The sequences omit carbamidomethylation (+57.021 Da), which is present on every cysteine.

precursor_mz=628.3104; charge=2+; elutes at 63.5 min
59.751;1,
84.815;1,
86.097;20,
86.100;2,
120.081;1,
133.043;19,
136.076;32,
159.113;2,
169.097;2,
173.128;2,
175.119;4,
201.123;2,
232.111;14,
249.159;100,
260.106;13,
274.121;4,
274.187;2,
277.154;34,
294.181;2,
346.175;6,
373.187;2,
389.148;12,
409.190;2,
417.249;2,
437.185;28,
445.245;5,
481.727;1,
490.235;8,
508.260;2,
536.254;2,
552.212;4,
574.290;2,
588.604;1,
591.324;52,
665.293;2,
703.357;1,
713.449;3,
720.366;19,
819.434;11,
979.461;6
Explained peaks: 175.119 y1 +R, 274.187 y2 +V, 591.324 y5 +PGY, 720.366 y6 +E, 819.434 y7 +V, 979.461 y8 +C, 490.235 y8^2+, 277.154 b2 +YI, 437.185 b3 +C, 536.254 b4 +V, 665.293 b5 +E, 481.727 y8-17^2+, 249.159 a2, 409.190 a3, 508.260 a4, 232.111 CV-28 internal, 260.106 CV internal, 274.121 IC internal, 373.187 ICV internal, 389.148 CVE internal, 86.097 L/I immonium, 133.043 C(cam) immonium, 136.076 Y immonium
Proposed peptide: YICVEPGYVR
Reliability: 0.99
Matched intensity: 91%
Bonds covered: 6 of 9
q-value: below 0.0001
Protein match: Glucose-6-phosphate 1-epimerase (CNAG_07559, J9VQU0)
Residues: 254-263
Taxon: Cryptococcus neoformans
Order not shown by the fragments: Y1-I2, P6-Y8

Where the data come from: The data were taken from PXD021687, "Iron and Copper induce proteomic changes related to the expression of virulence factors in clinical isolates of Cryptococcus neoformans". The specimen is from Cryptococcus neoformans VNI. Recorded for this sample: strain: clinical isolate 2807 (VNI); material: cytoplasmic protein extract of yeast cells; medium: minimal medium. Proteolysis: trypsin. The experiment used Q Exactive HF as its mass spectrometer.